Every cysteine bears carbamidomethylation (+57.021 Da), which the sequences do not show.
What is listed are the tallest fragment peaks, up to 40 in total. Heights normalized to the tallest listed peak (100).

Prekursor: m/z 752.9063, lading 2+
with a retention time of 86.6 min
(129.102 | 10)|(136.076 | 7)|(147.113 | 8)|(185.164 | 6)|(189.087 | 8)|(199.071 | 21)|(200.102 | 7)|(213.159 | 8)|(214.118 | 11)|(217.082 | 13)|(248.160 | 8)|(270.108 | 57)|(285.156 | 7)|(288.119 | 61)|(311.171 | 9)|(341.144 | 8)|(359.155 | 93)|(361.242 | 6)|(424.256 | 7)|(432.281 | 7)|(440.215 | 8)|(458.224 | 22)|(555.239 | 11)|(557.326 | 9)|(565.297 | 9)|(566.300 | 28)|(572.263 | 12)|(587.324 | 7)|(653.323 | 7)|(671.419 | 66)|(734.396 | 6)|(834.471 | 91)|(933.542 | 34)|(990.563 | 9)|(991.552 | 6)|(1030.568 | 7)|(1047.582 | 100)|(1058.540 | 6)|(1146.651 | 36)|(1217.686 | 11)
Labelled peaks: 147.113 = y1, 248.160 = y2, 361.242 = y3, 432.281 = y4, 834.471 = y8, 933.542 = y9, 1047.582 = y10, 1146.651 = y11, 1217.686 = y12, 217.082 = b2, 288.119 = b3, 359.155 = b4, 458.224 = b5, 572.263 = b6, 129.102 = y1-H2O, 557.326 = y6-NH3, 199.071 = b2-H2O, 270.108 = b3-H2O, 341.144 = b4-H2O, 440.215 = b5-H2O, 555.239 = b6-NH3, 653.323 = b7-H2O, 189.087 = a2, 214.118 = int. VN, 285.156 = int. AVN, 311.171 = int. PAAA, 424.256 = int. PAAAI, 136.076 = Imm-Y
Interpretation: DTAAVNVYPAAAITK
Est. probability: 80%
Close rivals: DTAAVNVYPAAALTK (20%)
I/L variants: identical fragment masses.
Neutral mass: 1503.798 Da

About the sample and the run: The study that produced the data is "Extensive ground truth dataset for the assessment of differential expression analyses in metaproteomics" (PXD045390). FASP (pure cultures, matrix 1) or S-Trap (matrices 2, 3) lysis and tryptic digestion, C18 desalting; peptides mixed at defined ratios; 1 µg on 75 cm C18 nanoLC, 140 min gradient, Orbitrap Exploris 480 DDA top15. Enzyme: trypsin. For these measurements the instrument was Orbitrap Exploris 480 and fragmentation was done by HCD.